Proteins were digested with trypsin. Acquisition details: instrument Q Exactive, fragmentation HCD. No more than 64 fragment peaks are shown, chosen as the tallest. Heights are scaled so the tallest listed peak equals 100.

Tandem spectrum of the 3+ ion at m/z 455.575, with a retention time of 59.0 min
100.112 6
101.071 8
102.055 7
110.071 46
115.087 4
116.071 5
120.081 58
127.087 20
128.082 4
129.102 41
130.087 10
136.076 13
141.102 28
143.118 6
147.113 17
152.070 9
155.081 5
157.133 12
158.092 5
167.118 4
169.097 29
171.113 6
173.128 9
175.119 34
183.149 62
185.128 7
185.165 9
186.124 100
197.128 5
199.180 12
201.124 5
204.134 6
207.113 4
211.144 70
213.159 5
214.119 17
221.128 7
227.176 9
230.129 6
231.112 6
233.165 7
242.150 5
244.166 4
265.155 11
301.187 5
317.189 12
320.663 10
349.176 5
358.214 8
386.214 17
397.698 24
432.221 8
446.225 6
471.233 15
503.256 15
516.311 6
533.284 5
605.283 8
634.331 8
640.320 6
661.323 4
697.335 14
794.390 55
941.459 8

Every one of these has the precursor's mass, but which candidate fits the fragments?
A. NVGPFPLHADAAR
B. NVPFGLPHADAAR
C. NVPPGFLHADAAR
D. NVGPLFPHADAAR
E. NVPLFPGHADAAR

E.

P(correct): 99%
Ion assignments: 175.119 y1 +R | 317.189 y3 +AA | 432.221 y4 +D | 503.256 y5 +A | 640.320 y6 +H | 320.663 y6^2 | 697.335 y7 +G | 349.176 y7^2 | 794.390 y8 +P | 397.698 y8^2 | 941.459 y9 +F | 471.233 y9^2 | 214.119 b2 +NV | 158.092 y1-NH3 | 186.124 a2 | 127.087 int(PG-CO) | 155.081 int(PG) | 183.149 int(PL-CO) | 197.128 int(VP) | 211.144 int(PL) | 358.214 int(PLF) | 110.071 Imm-H | 120.081 Imm-F